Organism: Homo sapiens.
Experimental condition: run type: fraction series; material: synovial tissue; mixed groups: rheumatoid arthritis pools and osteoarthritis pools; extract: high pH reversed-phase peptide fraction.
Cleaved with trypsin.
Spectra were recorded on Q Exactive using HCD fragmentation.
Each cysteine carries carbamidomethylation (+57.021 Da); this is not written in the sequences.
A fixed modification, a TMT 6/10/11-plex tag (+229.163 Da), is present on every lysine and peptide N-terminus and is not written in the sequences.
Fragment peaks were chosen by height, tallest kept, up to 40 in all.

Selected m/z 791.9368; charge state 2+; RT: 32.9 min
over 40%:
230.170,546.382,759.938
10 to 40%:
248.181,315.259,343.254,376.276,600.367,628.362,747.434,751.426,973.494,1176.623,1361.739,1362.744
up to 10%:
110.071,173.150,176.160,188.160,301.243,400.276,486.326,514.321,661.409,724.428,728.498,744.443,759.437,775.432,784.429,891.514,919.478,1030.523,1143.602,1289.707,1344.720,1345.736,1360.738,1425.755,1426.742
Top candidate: IGNNFM(+15.99)DGLK (confidence 0.99)
Modifications: oxidation on M6
Calculated monoisotopic mass: 1581.8591 Da
Intensity explained: 75%
Source protein: Calponin-1 (CNN1, P51911)
Organism: Homo sapiens
What each peak is: y1 at 376.276; y3 at 546.382; y4 at 661.409; b1 at 343.254; b2 at 400.276; b3 at 514.321; b4 at 628.362; b5 at 775.432; y5-CH4SO at 744.443; y6-CH4SO at 891.514; y9-CH4SO at 1176.623; b7-CH4SO at 973.494; b8-CH4SO at 1030.523; b9-CH4SO at 1143.602; a1 at 315.259; a3 at 486.326; a4 at 600.367; a5 at 747.434; parent-CH4SO++ at 759.938; tag ion at 230.170